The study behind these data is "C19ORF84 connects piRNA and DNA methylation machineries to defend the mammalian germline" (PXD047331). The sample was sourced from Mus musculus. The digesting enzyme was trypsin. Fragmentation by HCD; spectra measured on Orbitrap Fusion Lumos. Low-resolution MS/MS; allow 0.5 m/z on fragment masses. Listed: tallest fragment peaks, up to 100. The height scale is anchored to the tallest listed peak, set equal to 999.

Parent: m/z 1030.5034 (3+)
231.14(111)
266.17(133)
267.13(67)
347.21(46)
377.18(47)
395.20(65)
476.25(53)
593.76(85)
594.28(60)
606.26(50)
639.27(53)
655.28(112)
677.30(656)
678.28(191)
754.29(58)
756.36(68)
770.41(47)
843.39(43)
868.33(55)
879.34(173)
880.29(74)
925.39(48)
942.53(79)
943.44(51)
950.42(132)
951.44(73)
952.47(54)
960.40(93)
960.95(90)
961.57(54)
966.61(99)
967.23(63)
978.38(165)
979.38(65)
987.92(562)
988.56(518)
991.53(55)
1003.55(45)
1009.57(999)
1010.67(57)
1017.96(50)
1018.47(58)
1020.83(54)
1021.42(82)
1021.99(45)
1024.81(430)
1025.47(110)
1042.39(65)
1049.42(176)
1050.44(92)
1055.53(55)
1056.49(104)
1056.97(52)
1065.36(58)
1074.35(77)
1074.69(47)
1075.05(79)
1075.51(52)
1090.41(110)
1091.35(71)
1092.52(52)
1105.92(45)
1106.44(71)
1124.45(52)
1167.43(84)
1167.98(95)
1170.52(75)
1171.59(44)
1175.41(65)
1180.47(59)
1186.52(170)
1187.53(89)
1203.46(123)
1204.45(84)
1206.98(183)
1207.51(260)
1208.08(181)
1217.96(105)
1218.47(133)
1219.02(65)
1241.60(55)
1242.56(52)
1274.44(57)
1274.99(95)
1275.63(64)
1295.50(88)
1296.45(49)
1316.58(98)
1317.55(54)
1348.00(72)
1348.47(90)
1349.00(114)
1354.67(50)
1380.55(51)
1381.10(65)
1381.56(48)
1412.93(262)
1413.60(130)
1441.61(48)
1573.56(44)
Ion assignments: b2 (266.17), b3-H2O (377.18), b3 (395.20), y12++ (593.76), b5 (655.28), y7 (677.30), y7 M+1 (678.28), b6 (756.36), b7 (843.39), y17++ (868.33), y9 (879.34), y9 M+1 (880.29), b8 (942.53), y19++ or y10-H2O (960.40), y10 (978.38), y10 M+1 (979.38), y28+++ (987.92), y20++ (1017.96), b18++ (1021.42), precursor-H2O+++ (1024.81), y11 (1049.42), y11 M+1 (1050.44), b9 (1055.53), b19++ (1056.49), y21++ (1074.69), y23++ (1167.98), b10 (1170.52), b10 M+1 (1171.59), y12 (1186.52), y12 M+1 (1187.53), b22++ (1207.51), y24++ (1218.47), b11 (1241.60), b11 M+1 (1242.56), y25++ (1274.99), y26++ (1348.47), b12 (1354.67), y27++ (1412.93)
Candidate: KHEFLTSVLDALSTDM[Oxidation]VHAVSDPSSSSGR
Chance of being right: 99%
Modified residues: oxidation on M16; Calculated mass: 3088.4771 Da; Error: +3.6 ppm; Share of listed intensity explained: 47%; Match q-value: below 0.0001; Order not shown by the fragments: S13-V17, S21-D22, P23-R29